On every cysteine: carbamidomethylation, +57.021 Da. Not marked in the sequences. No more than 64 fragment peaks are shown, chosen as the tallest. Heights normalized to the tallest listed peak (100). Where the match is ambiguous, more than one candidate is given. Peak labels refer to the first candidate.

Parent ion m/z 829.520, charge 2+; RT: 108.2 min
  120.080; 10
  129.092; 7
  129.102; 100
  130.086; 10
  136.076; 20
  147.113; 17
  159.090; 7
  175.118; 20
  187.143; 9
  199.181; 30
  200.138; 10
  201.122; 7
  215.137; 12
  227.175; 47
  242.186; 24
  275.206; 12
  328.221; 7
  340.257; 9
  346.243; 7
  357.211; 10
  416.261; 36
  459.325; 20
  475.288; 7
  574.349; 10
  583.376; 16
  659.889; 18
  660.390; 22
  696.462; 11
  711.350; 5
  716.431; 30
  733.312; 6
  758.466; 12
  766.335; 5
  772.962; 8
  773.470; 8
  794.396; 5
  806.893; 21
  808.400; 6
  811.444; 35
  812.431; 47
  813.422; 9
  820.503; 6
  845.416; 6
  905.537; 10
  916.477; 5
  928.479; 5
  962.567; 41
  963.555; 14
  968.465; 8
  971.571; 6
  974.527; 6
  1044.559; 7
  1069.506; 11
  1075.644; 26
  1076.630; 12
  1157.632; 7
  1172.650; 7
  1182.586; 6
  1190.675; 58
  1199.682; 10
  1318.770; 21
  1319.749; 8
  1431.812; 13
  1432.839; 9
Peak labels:
120.080  immonium F
129.102  y1-H2O
130.086  y1-NH3
147.113  y1
199.181  a2
200.138  int AK
227.175  b2
242.186  int LK
275.206  y2
340.257  b3
346.243  y3
357.211  int LKD
459.325  y4
574.349  y5
583.376  b5
659.889  y12 2+
660.390  y12 2+ M+1
696.462  b6
716.431  y13 2+
758.466  y7
772.962  y14 2+
773.470  y14 2+ M+1
820.503  precursor-H2O 2+
905.537  y8
962.567  y9
971.571  b9
1075.644  y10
1172.650  y11-H2O
1190.675  y11
1199.682  b11
1318.770  y12
Top hit: LLLKDLGFALDLAKK
Posterior probability: 0.99
Not ruled out: none close
Mods: none | Formula: C79H136N18O20 | Matched intensity: 62% | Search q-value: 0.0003 | From protein: 3-hydroxyisobutyrate dehydrogenase (BATR1942_02815, A0ABM5LUM6) | Position in protein: 238-252 | Measured neutral mass: 1657.025 Da | Order not fixed by the main ion series: none

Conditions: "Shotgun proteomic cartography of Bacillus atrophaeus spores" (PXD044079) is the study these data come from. Sample source (organism): Bacillus atrophaeus ATCC 9372. The sample: strain: ATCC 9372; material: spores; extract: SDS-PAGE single band, trypsin digest. Digestion was done with trypsin. Acquisition was done on Q Exactive HF.